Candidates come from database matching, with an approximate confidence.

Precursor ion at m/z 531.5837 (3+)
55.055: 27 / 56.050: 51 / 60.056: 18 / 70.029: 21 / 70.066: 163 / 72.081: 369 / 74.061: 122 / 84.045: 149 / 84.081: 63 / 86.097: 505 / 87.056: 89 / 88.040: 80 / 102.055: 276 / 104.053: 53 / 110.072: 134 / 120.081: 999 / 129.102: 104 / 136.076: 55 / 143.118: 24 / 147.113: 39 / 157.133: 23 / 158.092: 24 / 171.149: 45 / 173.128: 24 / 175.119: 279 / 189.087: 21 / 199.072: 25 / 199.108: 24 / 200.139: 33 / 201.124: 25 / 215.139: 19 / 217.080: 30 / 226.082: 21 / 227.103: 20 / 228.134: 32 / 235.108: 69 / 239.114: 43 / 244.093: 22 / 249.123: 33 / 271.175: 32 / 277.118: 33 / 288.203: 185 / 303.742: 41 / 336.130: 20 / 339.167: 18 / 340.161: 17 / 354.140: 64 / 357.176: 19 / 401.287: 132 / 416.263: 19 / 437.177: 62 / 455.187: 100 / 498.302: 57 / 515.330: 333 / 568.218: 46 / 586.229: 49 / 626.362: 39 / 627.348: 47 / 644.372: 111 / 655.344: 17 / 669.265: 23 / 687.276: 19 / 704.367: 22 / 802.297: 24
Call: DTHTMTDFENLIR (firm, 99%)
Modified residues: none
Formula: C67H105N19O24S
Theoretical neutral mass: 1591.7301 Da
Bonds covered: 11 of 12
Protein: GTPase Der (der, A0ABM9MLR9)
Location: 302-314
Order not shown by the fragments: D1-T2
Explained peaks:
55.055: 27 = n/a / 56.050: 51 = n/a / 60.056: 18 = n/a / 70.029: 21 = n/a / 70.066: 163 = n/a / 72.081: 369 = n/a / 74.061: 122 = imm T / 84.045: 149 = imm E-H2O / 84.081: 63 = n/a / 86.097: 505 = imm L/I / 87.056: 89 = imm N / 88.040: 80 = a1 / 102.055: 276 = imm E / 104.053: 53 = imm M / 110.072: 134 = imm H / 120.081: 999 = imm F / 129.102: 104 = n/a / 136.076: 55 = n/a / 143.118: 24 = n/a / 147.113: 39 = n/a / 157.133: 23 = n/a / 158.092: 24 = y1-NH3 / 171.149: 45 = n/a / 173.128: 24 = n/a / 175.119: 279 = y1 / 189.087: 21 = a2 / 199.072: 25 = b2-H2O / 199.108: 24 = n/a / 200.139: 33 = internal-NL-CO / 201.124: 25 = n/a / 215.139: 19 = n/a / 217.080: 30 = b2 / 226.082: 21 = internal-EN-H2O / 227.103: 20 = n/a / 228.134: 32 = internal-NL / 235.108: 69 = n/a / 239.114: 43 = internal-TH / 244.093: 22 = internal-EN / 249.123: 33 = internal-FE-CO / 271.175: 32 = y2-NH3 / 277.118: 33 = internal-FE / 288.203: 185 = y2 / 303.742: 41 = n/a / 336.130: 20 = b3-H2O / 339.167: 18 = internal-ENL-H2O / 340.161: 17 = internal-THT / 354.140: 64 = b3 / 357.176: 19 = internal-ENL / 401.287: 132 = y3 / 416.263: 19 = n/a / 437.177: 62 = b4-H2O / 455.187: 100 = b4 / 498.302: 57 = y4-NH3 / 515.330: 333 = y4 / 568.218: 46 = b5-H2O / 586.229: 49 = b5 / 626.362: 39 = y5-H2O / 627.348: 47 = y5-NH3 / 644.372: 111 = y5 / 655.344: 17 = n/a / 669.265: 23 = b6-H2O / 687.276: 19 = b6 / 704.367: 22 = n/a / 802.297: 24 = b7

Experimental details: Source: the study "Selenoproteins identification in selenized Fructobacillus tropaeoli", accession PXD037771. Source organism: Fructobacillus tropaeoli. The sample: strain: CRL 2034; material: cell-free extract; medium: MRSf; time: 24 h growth; extract: size-exclusion chromatography selenium peak fraction, trypsin digest. Digestion was done with trypsin. The instrument was Q Exactive HF, and the fragmentation method was HCD.